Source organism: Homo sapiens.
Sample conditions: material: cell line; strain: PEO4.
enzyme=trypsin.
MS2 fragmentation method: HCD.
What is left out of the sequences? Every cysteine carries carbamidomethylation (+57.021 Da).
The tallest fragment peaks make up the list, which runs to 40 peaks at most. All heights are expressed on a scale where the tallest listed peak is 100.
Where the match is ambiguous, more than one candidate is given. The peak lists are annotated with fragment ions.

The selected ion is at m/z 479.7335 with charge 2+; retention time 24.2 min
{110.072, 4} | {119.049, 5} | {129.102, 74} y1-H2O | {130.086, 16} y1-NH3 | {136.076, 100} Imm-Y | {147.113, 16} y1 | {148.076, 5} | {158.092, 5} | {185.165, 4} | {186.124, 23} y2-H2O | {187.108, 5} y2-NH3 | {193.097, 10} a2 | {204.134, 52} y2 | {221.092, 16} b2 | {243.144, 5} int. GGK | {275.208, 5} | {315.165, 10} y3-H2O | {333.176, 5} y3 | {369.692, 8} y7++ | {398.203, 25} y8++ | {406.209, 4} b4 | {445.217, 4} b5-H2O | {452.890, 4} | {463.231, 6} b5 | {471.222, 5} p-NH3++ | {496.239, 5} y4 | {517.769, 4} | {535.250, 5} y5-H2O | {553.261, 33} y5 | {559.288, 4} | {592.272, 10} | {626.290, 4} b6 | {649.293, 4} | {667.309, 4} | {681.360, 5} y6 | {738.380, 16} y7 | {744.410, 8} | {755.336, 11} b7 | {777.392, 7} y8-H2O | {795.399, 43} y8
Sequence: YGGKGYEGK
Assignment confidence: 99%
PTMs: none
Calculated mass: 957.4556 Da
Precursor error: -3.3 ppm
Matched intensity: 89%
Backbone bonds with an ion: 8 of 8
From protein: Cell growth-regulating nucleolar protein (LYAR, Q9NX58)
Residues: 58-66
Residues the ladder does not order: none